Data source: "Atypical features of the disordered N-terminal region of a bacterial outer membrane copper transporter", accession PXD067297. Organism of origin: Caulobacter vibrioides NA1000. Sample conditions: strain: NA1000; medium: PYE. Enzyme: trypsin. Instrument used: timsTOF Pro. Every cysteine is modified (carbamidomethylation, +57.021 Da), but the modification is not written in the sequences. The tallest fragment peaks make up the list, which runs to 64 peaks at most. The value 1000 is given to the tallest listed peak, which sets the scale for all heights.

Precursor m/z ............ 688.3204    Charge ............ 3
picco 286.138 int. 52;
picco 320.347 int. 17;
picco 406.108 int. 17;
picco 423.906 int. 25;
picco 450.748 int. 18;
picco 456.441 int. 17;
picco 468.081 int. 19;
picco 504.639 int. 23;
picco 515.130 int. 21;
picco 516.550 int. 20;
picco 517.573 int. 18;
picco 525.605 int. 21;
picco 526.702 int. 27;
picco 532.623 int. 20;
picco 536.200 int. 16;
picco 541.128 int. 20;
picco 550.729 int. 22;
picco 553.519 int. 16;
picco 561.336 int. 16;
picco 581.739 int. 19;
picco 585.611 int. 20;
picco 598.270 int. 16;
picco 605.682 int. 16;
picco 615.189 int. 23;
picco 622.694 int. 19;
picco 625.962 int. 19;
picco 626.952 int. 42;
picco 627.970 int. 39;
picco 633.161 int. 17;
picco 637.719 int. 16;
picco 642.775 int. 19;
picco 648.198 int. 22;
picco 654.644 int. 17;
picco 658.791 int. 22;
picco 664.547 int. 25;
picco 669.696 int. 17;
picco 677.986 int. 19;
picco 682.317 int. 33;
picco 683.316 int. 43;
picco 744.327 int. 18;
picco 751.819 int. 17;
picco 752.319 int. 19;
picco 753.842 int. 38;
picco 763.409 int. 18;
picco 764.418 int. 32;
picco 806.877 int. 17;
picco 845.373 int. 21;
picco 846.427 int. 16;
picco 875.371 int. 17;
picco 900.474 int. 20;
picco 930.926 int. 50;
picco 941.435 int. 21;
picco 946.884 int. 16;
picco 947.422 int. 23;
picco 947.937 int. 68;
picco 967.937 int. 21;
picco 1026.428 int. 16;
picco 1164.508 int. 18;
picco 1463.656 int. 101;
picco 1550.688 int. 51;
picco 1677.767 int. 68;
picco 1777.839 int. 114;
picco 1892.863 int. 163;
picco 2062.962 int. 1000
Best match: GIDVQSHCEHHMAPFLGK (0.90)
Formula: C89H135N27O26S2; Mass error: -5.8 ppm; Matched intensity: 58%; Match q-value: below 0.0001; Protein match: GTP cyclohydrolase 1 (folE, Q9AAY3); Precursor neutral mass: 2061.939 Da; Residues whose order the peaks leave open: G1-I2, V4-Q5, H7-E9, M12-A13, P14-K18
Matched peaks: 561.336 -> y5; 763.409 -> y7; 900.474 -> y8; 450.748 -> y8^2; 1463.656 -> y12; 1550.688 -> y13; 1777.839 -> y15; 1892.863 -> y16; 286.138 -> b3; 1026.428 -> b9; 751.819 -> b13^2; 682.317 -> prec-H2O^3; 2062.962 -> prec; 752.319 -> b13^2+i